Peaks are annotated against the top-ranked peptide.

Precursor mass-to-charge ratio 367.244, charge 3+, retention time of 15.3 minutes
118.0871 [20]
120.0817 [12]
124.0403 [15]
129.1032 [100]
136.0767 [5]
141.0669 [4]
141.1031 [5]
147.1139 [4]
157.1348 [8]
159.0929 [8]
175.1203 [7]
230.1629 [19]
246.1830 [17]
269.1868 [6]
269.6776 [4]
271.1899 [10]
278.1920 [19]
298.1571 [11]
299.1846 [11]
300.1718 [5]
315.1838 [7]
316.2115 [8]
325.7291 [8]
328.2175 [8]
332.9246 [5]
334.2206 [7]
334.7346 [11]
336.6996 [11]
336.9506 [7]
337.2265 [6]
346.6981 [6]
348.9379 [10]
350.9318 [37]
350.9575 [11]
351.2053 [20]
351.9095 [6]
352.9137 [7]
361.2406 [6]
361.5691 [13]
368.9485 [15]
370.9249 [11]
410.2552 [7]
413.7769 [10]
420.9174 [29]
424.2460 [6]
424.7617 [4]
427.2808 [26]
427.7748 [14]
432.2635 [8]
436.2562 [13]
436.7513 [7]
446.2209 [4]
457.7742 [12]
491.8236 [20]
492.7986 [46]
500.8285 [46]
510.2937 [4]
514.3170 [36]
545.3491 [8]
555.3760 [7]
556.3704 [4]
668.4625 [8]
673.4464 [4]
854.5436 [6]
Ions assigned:
118.0871 → y1 +V
246.1830 → y2 +K
432.2635 → y3 +W
545.3491 → y4 +L
673.4464 → y5 +K
337.2265 → y5 2+
299.1846 → b3 +RAA
427.2808 → b4 +K
555.3760 → b5 +K
278.1920 → b5 2+
668.4625 → b6 +L
334.7346 → b6 2+
854.5436 → b7 +W
427.7748 → b7 2+
491.8236 → b8 2+ +K
410.2552 → b4-NH3
269.1868 → b5-H2O 2+
269.6776 → b5-NH3 2+
325.7291 → b6-H2O 2+
271.1899 → a3
361.2406 → precursor-H2O 3+
361.5691 → precursor-NH3 3+
159.0929 → W immonium
Best hit: RAAKKLWKV - 0.99
Calculated monoisotopic mass: 1098.7026 Da; Share of listed intensity explained: 29%; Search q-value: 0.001; From protein: Protein 4.1 (EPB41, P11171); Residues: 471-479; Observed mass: 1098.710 Da; Stretches of unproven order: R1-A3

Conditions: The specimen is from Homo sapiens. Experimental condition: strain: Karpas-1106P; material: cells (cell line); health: primary mediastinal large B-cell lymphoma; extract: HLA class-I bound peptides (W6/32 immunopurification). No protease step here; the peptides were measured undigested. Instrument: Q Exactive (fragmentation by HCD).